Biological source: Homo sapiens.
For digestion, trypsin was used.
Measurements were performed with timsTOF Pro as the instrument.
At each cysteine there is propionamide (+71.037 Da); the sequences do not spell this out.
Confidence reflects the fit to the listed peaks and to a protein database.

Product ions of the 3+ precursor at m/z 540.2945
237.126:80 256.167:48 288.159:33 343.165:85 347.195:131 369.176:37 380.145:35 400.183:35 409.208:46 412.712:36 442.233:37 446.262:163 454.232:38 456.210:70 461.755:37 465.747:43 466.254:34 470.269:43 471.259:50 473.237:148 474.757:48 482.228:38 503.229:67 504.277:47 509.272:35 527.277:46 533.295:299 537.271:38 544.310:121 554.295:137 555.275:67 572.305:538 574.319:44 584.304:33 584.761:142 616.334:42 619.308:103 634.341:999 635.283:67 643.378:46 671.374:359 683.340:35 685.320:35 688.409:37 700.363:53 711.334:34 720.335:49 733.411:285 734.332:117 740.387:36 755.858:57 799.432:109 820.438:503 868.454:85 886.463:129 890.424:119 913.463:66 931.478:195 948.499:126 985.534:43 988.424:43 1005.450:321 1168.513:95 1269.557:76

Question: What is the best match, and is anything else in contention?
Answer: {"TKENVVQSVTSVAEK": "99%"}

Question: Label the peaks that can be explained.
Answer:
y3 +AEK	347.195
y4 +V	446.262
y5 +S	533.295
y6 +T	634.341
y7 +V	733.411
y8 +S	820.438
y9 +Q	948.499
y9++	474.757
b4	473.237
b5 +V	572.305
b6 +V	671.374
b7 +Q	799.432
b8 +S	886.463
b9 +V	985.534
y6-H2O	616.334
y9-NH3	931.478
y9-H2O++	465.747
b4-NH3	456.210
b5-H2O	554.295
b5-NH3	555.275
b8-H2O	868.454
a5	544.310
a6	643.378
ENVV internal	442.233
KENV internal	471.259

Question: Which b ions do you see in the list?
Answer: b4, b5, b6, b7, b8 and b9.

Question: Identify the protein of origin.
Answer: Gamma-synuclein (SNCG, O76070), residues 44 to 58.

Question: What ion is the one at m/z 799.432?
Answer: At m/z 799.432 the ion is b7, which denotes the first 7 residues (TKENVVQ), charge 1+.